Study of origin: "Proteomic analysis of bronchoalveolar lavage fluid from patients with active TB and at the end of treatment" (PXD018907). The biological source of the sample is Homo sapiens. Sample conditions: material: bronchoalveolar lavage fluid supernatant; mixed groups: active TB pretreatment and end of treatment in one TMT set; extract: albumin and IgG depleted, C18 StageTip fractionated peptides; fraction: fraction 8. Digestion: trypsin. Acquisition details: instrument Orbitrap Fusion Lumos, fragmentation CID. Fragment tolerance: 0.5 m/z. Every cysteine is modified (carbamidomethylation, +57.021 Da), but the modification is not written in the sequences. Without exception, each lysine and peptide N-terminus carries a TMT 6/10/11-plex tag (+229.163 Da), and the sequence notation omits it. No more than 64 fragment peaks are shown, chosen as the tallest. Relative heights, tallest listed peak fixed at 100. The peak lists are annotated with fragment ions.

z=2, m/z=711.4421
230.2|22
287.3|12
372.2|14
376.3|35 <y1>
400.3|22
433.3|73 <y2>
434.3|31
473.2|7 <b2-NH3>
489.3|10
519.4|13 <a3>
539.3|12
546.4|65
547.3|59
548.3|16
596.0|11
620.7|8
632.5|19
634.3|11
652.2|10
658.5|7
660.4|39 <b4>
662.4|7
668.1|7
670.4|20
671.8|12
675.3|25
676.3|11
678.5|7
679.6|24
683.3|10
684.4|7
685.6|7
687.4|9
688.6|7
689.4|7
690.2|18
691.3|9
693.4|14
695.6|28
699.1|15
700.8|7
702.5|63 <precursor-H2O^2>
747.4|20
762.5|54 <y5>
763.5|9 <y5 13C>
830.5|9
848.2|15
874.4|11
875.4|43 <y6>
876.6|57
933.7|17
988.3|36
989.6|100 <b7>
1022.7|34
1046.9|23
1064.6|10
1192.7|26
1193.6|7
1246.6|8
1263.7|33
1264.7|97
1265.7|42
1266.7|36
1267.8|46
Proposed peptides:
  FLGLEVTGK (weak)